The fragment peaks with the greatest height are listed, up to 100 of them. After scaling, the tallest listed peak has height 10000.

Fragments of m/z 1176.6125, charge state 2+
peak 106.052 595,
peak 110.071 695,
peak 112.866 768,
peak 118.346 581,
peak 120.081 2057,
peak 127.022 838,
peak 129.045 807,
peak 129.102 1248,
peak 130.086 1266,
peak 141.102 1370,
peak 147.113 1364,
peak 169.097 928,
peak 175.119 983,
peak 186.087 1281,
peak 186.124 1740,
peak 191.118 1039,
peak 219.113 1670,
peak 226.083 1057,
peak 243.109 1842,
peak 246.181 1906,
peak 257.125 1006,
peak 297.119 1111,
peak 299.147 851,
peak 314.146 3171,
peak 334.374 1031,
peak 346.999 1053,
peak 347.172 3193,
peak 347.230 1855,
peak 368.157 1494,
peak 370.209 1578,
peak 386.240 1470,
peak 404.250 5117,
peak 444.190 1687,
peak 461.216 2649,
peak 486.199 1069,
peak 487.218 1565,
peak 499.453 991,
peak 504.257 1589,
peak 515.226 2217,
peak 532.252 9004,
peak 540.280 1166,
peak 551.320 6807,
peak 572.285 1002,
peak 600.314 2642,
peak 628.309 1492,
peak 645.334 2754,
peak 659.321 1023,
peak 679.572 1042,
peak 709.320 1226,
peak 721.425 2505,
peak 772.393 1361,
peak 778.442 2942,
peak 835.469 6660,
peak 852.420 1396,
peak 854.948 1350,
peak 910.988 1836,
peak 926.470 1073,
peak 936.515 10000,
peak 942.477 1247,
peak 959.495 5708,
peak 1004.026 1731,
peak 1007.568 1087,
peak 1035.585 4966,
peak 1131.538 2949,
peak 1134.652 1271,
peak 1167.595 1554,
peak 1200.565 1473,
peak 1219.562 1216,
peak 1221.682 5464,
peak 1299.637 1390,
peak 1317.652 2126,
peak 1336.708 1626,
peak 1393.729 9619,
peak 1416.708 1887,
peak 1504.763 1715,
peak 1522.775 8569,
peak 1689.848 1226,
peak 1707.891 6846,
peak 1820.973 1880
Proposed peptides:
1. AFQNALK[+57.0215]EGDSVVTGGGIFGTVK | very likely
Mods: carbamidomethylation on K7
Molecular formula: C104H166N28O34
Calculated mass: 2351.2121 Da
Bond coverage: 20 of 22
Observed mass: 2351.210 Da
Labelled peaks:
120.081 F immonium
129.102 y1-H2O
130.086 y1-NH3
147.113 y1
186.087 NA internal
191.118 a2
219.113 b2
243.109 QN internal
246.181 y2
314.146 QNA internal
347.172 b3
347.230 y3
386.240 y4-H2O
404.250 y4
444.190 b4-NH3
461.216 b4
487.218 K[+57.0215]EGD internal
504.257 a5
515.226 b5-NH3
532.252 b5
551.320 y5
628.309 b6-NH3
645.334 b6
659.321 b12²⁺
721.425 y7
778.442 y8
835.469 y9
910.988 y18²⁺
936.515 y10
942.477 b8-NH3
959.495 b8
1035.585 y11
1131.538 b10
1134.652 y12
1200.565 b11-H2O
1221.682 y13
1299.637 b12-H2O
1317.652 b12
1336.708 y14
1393.729 y15
1416.708 b13
1504.763 y16-H2O
1522.775 y16
1707.891 y17
1820.973 y18

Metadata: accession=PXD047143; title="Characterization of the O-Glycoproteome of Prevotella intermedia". The biological source of the sample is Prevotella intermedia ATCC 25611 = DSM 20706. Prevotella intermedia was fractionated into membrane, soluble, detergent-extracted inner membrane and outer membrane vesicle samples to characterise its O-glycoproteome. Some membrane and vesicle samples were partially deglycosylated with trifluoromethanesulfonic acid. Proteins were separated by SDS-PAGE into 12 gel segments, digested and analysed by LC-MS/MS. The sample: strain: ATCC 25611. The protease used was trypsin. The experiment used Orbitrap Fusion Lumos as its mass spectrometer.